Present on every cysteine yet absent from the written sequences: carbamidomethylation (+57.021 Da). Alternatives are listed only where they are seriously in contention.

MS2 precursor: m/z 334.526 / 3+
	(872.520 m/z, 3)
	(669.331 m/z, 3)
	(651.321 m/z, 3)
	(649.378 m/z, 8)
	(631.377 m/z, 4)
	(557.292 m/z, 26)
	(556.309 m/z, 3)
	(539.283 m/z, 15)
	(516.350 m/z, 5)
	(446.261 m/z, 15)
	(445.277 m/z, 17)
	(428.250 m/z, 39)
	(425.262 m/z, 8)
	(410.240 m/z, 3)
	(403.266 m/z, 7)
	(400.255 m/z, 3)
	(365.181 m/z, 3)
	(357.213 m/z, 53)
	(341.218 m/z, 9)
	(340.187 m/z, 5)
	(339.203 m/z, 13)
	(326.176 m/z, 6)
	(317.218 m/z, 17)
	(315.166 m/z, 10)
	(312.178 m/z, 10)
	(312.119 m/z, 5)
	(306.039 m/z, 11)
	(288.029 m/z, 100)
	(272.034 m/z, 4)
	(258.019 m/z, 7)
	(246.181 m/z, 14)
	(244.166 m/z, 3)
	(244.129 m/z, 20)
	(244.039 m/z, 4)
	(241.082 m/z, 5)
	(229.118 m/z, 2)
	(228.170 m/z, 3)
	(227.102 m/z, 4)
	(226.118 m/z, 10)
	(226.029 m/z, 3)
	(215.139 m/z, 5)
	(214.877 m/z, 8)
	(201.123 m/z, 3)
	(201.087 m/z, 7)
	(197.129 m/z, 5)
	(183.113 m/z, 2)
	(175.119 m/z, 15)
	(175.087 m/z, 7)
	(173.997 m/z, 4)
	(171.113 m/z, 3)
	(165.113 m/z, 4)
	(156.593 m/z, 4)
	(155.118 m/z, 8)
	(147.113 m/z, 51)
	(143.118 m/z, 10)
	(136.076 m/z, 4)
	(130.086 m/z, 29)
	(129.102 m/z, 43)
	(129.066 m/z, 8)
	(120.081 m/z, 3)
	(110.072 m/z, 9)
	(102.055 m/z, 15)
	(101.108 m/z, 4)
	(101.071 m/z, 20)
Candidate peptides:
- KDIAQEAVK: 99%
Modified residues: none; Molecular formula: C43H76N12O15; Intensity explained: 57%; Bond coverage: 7 of 8; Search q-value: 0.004; Observed mass: 1000.556 Da; Residues the ladder does not order: K1-D2
Peak identities:
y1 +K 147.113
y2 +V 246.181
y3 +A 317.218
y4 +E 446.261
b2 +KD 244.129
b3 +I 357.213
b4 +A 428.250
b5 +Q 556.309
y1-H2O 129.102
y1-NH3 130.086
y2-H2O 228.170
y5-NH3 557.292
b2-H2O 226.118
b2-NH3 227.102
b3-H2O 339.203
b3-NH3 340.187
b4-H2O 410.240
b5-NH3 539.283
a1 101.108
a4 400.255
int(AV-CO) 143.118
int(AV) 171.113
int(EA) 201.087
int(DI-CO) 201.123
int(DI) 229.118
immonium Q 101.071
immonium E 102.055

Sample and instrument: The sample was sourced from Nicotiana benthamiana. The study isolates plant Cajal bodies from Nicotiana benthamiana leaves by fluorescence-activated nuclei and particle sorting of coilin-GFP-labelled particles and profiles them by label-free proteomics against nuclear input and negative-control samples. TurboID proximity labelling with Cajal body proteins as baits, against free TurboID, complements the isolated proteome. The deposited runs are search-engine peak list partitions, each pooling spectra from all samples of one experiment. Recorded for this sample: material: leaf; extract: streptavidin-enriched biotinylated proteins; treatment: biotin labelling; method: Q Exactive HF, top7; pooled peak list. The peptides come from proteins digested with trypsin. The software merged each recognised isotope cluster into one peak at charge 1.